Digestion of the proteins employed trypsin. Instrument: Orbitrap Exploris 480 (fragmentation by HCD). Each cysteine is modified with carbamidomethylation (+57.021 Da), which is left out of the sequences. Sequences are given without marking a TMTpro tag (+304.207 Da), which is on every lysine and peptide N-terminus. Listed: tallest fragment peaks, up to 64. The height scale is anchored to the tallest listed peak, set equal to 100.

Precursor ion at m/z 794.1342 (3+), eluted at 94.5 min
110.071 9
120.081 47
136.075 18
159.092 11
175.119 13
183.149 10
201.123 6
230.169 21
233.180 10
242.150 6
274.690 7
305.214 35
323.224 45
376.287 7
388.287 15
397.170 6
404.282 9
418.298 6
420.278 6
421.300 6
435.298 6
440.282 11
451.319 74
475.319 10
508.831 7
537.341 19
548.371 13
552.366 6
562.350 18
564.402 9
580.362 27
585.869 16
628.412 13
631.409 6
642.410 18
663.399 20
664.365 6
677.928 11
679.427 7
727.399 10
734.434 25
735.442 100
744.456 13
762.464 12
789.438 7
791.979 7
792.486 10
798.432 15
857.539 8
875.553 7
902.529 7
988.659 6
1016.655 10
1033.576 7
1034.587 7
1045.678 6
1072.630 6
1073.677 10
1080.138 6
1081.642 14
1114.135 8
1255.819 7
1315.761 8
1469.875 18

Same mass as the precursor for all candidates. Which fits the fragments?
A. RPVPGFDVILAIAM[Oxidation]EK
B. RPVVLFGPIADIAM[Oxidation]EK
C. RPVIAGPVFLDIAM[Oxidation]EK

Which one? B, RPVVLFGPIADIAM[Oxidation]EK.

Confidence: 99%
Assigned peaks:
  451.319 y1
  580.362 y2
  727.399 y3
  798.432 y4
  435.298 b5 2+
  1016.655 b6
  508.831 b6 2+
  1073.677 b7
  537.341 b7 2+
  585.869 b8 2+
  642.410 b9 2+
  677.928 b10 2+
  1469.875 b11
  735.442 b11 2+
  791.979 b12 2+
  562.350 y2-H2O
  663.399 y3-CH4SO
  734.434 y4-CH4SO
  1033.576 y7-CH4SO
  988.659 a6
  1045.678 a7
  120.081 Imm-F
  305.214 cleaved tag
  792.486 b12 2+ iso1
  1034.587 y7-CH4SO iso1